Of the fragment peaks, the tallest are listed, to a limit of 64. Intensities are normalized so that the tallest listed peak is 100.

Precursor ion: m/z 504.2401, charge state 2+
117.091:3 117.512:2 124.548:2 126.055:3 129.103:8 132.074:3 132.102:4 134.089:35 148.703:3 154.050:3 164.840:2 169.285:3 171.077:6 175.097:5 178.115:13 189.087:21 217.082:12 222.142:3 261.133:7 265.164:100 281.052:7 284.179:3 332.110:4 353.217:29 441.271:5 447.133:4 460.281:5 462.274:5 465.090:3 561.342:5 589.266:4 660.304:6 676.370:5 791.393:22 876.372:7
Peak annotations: y1 +L 132.102, y4 +KMA 462.274, y5 +V 561.342, y6 +D 676.370, y7 +D 791.393, b2 +SE 217.082, b3 +D 332.110, b4 +D 447.133, b8 876.372, a2 189.087
Putative peptide: SEDDVKMAL
Certainty: very high, 99%
Molecular formula: C41H70N10O17S
Calculated mass: 1006.4641 Da
Error: +1.5 ppm
Share of listed intensity explained: 25%
Bond coverage: 5 of 8
Taxon: Homo sapiens
Residues the ladder does not order: S1-E2, K6-A8

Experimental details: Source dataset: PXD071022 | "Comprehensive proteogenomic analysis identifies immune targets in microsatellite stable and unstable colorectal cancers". Derived from Homo sapiens. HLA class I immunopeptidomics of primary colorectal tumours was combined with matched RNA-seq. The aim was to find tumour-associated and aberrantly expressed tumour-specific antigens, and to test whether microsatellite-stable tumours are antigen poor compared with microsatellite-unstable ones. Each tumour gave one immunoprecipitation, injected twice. Conditions of this sample: material: primary tumor tissue (colon); clinical group: colorectal adenocarcinoma; extract: HLA class I peptides (W6/32 immunoprecipitation). Data were acquired on peptides that had not been treated with a protease. The mass spectrometer was Orbitrap Ascend.